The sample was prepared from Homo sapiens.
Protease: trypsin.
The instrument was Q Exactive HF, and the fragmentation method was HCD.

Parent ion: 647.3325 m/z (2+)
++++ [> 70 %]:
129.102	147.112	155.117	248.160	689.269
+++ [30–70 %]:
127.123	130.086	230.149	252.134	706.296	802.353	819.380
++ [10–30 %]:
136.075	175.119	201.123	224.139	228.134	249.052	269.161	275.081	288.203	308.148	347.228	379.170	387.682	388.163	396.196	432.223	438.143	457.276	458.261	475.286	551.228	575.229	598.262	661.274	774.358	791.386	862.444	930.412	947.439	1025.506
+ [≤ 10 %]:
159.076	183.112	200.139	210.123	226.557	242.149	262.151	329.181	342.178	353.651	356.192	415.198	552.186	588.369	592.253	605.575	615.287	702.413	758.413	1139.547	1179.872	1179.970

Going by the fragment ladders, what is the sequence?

The precursor, m/z 647.3325 with charge state 2+, has neutral mass 1292.650 Da.

y series, C-terminal residue first, counted from water plus a proton (19.018):
y1 147.112: +128.094 = K
y2 248.160: +101.048 = T
y3 347.228: +99.068 = V
y4 475.286: +128.058 = Q
y5 588.369: +113.083 = L/I
y6 702.413: +114.044 = N
y7 862.444: +160.031 = C(+57.02)
y8 1025.506: +163.062 = Y
y9 1139.547: +114.041 = N
End of the y ladder to MH+: 154.11 = K with the terminal +26.02

b ladder, read from the N-terminal end, beginning with a proton (1.007):
b1 155.117: +154.110 = K with the terminal +26.02
b2 269.161: +114.044 = N
b3 432.223: +163.062 = Y
b4 592.253: +160.030 = C(+57.02)
b5 706.296: +114.043 = N
b6 819.380: +113.084 = L/I
b7 947.439: +128.059 = Q
The gap from the last b ion to the whole peptide (MH+, less water) is 328.21, which corresponds to an unread stretch

Calculated mass 1292.655 Da; matched peptide [Delta:H(2)C(2)]-KNYC[Carbamidomethyl]NIQVTK. The mass differences alone cannot distinguish L from I.

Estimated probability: 90%
Interpreted peaks:
127.123,a1
129.102,y1-H2O
130.086,y1-NH3
136.075,Imm-Y
147.112,y1
155.117,b1
183.112,internal-VT-H2O
200.139,internal-NI-CO
201.123,internal-VT
228.134,internal-NI
230.149,y2-H2O
242.149,internal-IQ
248.160,y2
252.134,b2-NH3
269.161,b2
275.081,internal-C[Carbamidomethyl]N
329.181,internal-QVT
347.228,y3
353.651,b5^2
356.192,internal-NIQ
388.163,internal-C[Carbamidomethyl]NI
415.198,b3-NH3
432.223,b3
438.143,internal-NYC[Carbamidomethyl]
457.276,y4-H2O
458.261,y4-NH3
475.286,y4
551.228,internal-YC[Carbamidomethyl]NI
552.186,internal-NYC[Carbamidomethyl]N
575.229,b4-NH3
588.369,y5
592.253,b4
689.269,b5-NH3
702.413,y6
706.296,b5
791.386,a6
802.353,b6-NH3
819.380,b6
862.444,y7
930.412,b7-NH3
947.439,b7
1025.506,y8
1139.547,y9